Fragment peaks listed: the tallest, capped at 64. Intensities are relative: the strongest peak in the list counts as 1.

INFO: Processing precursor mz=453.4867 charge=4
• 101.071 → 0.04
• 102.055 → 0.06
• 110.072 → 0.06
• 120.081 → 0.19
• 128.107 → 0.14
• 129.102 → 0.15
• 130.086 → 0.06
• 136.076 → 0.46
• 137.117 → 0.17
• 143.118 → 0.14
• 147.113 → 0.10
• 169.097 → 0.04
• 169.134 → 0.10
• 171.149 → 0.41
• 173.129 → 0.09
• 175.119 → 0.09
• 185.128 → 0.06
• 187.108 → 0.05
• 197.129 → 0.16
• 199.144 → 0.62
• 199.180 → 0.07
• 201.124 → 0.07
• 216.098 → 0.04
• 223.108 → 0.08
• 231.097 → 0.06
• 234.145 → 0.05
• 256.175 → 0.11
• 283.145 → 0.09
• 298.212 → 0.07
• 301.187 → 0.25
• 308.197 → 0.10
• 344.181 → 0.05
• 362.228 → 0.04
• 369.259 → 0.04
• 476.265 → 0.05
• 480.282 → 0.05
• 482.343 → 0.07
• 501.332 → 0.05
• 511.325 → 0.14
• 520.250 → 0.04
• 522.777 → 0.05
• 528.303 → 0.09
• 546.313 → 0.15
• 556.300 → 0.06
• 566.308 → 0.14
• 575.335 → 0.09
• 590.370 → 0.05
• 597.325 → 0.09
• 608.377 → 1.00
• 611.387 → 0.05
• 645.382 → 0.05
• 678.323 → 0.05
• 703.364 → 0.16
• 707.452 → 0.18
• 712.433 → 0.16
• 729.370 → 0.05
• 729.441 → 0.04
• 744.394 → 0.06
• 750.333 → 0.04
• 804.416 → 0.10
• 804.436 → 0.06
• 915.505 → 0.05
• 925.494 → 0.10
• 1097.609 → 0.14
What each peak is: no ion series assigned
Possible sequences: unidentified
Neutral mass: 1809.918 Da

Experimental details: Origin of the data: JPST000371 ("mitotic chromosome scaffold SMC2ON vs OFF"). The sample comes from Gallus gallus. Experimental condition: material: mitotic chromosome scaffold; silac mix: SMC2 on versus SMC2 off. Digestion of the proteins employed trypsin. Data acquired on LTQ Orbitrap Velos.